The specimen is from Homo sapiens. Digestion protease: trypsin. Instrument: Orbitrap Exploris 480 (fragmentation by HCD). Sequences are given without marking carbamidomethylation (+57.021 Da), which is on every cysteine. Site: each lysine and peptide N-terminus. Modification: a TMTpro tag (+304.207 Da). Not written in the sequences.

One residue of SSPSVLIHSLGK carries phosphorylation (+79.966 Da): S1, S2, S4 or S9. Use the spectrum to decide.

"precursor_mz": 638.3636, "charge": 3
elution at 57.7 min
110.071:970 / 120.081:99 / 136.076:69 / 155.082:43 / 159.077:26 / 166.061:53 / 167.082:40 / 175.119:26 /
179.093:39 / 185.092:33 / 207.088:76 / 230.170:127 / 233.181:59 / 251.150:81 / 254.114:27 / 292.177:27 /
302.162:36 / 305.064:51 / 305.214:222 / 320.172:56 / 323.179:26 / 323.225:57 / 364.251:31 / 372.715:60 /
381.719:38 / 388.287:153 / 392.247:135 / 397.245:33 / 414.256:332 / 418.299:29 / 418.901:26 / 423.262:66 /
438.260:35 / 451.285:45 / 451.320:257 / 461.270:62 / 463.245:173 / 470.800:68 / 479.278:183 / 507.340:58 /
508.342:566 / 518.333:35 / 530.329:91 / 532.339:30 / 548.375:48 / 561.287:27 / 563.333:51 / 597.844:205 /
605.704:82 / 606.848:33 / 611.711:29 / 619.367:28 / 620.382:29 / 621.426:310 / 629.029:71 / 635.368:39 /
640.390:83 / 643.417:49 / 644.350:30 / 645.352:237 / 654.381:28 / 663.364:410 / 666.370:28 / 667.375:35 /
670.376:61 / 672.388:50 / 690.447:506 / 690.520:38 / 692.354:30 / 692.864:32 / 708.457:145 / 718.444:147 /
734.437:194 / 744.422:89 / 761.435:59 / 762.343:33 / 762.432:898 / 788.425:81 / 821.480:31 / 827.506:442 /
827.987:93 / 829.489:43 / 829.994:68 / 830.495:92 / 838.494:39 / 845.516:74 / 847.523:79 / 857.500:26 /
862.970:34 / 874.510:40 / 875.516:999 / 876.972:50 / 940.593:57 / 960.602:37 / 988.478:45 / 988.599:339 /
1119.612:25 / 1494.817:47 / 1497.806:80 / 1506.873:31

Localized to S9: SSPSVLIHS(+79.97)LGK. What is seen for b4 at 663.364, b5 at 762.432 and b6 at 875.516 fits S9 and does not fit S4. Ion(s) b4 at 663.364, b5 at 762.432 and b6 at 875.516: match for S9, no match for S2. The signal assigned to b4 at 663.364, b5 at 762.432 and b6 at 875.516 is compatible with S9 and not with S1.

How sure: 99%
Peak identities:
b6: 875.516
H immonium: 110.071
b5: 762.432
y2: 508.342
y4-H3PO4: 690.447
y5-H3PO4: 827.506
b4: 663.364
b7: 988.599
y5-H3PO4²⁺: 414.256
y3: 621.426
y1: 451.320
b4-H2O: 645.352
intact tag: 305.214
b9-H3PO4²⁺: 597.844
a5: 734.437
b2: 479.278
y5²⁺: 463.245
b1: 392.247
b5-H2O: 744.422
precursor-H3PO4³⁺: 605.704
int(IH): 251.150
y4: 788.425
a6: 847.523
y6-H3PO4²⁺: 470.800
b2-H2O: 461.270
y6-H3PO4: 940.593
b8²⁺: 563.333
int(HS(+79.97)): 305.064
a2: 451.285
int(SP-H2O): 167.082
a4: 635.368
a7: 960.602
int(PSVL): 397.245
int(SP): 185.092
a1: 364.251
b10-H3PO4²⁺: 654.381
b6-H2O: 857.500